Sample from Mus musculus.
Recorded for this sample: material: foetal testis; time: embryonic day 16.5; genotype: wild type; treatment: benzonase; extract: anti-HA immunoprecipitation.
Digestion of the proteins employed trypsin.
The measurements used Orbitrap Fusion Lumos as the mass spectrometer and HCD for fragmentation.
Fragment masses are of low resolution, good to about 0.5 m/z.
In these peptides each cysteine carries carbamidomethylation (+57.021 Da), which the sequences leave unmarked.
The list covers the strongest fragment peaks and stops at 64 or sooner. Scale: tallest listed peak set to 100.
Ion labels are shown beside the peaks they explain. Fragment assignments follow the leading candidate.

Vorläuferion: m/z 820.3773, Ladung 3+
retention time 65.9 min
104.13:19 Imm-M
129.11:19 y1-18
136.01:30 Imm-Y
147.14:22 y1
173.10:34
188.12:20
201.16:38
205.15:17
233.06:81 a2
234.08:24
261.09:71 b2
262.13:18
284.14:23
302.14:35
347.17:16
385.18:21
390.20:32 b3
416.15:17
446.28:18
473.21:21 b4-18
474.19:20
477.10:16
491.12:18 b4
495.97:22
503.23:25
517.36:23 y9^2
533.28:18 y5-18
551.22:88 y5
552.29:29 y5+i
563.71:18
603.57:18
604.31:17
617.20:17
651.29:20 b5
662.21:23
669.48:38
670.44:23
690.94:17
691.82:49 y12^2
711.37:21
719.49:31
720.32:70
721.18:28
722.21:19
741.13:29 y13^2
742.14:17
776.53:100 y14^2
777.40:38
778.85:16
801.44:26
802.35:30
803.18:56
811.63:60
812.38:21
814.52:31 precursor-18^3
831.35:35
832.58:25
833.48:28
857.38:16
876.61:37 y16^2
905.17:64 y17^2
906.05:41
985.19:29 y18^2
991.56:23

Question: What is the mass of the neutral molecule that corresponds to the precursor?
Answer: It comes to 2458.110 Da, via (m/z − 1.00728) × 3.

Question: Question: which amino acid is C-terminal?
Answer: Lysine, K.

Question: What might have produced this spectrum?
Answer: MEETCGSIAVYQGPQKEPGYSK
Assignment confidence: high, 99%
Other contenders: none in contention

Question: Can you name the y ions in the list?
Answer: y1, y5, y9, y12, y13, y14, y16, y17 and y18.